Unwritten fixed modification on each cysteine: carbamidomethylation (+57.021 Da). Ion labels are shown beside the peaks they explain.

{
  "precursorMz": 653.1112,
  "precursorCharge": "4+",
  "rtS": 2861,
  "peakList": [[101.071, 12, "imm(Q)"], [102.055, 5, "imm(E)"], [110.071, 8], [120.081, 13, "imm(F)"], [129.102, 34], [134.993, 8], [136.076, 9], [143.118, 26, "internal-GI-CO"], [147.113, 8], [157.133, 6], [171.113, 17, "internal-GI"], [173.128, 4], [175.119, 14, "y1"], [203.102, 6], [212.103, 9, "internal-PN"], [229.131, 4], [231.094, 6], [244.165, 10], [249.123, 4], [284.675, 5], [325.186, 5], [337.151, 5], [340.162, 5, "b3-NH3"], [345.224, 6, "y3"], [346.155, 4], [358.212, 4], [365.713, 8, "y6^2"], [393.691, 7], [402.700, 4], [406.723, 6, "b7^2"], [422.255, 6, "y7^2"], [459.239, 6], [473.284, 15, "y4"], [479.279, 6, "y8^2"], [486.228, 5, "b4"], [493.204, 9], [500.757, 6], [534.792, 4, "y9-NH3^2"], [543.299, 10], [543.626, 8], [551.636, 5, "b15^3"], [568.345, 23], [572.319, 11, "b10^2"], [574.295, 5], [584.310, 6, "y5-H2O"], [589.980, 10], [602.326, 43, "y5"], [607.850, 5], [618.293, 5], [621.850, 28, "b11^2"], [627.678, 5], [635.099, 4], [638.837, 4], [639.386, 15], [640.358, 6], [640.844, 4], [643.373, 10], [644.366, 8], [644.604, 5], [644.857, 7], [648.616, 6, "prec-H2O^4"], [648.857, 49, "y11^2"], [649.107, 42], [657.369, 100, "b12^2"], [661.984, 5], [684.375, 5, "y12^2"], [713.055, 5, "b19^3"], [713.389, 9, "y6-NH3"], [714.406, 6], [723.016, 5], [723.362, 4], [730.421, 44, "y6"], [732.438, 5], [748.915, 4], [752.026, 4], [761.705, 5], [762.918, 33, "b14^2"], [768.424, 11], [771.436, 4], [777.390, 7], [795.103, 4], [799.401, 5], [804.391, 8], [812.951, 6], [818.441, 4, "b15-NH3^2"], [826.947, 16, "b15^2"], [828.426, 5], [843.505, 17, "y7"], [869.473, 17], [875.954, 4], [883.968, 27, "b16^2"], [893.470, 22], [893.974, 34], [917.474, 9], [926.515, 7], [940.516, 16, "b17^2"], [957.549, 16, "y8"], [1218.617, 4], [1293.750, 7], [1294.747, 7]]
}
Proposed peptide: AREEGIRLFAVAPNQNLKEQGLR
How sure: very high, 99%
Monoisotopic mass: 2608.4198 Da
Error: -1.6 ppm
Intensity explained: 53%
Backbone bonds with an ion: 13 of 22
From protein: Collagen alpha-2(VI) chain (COL6A2, P12110)

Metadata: Sample source (organism): Homo sapiens. Sample conditions: run type: fraction series; material: ureter tissue; clinical group: healthy; extract: whole tissue protein extract, OFFGel isoelectric focusing prefractionation, tryptic digest; method: Q Exactive, 120 min reversed-phase gradient, DDA; fraction: OFFGel fraction 7. Protease used: trypsin. Ion dissociation was performed by HCD.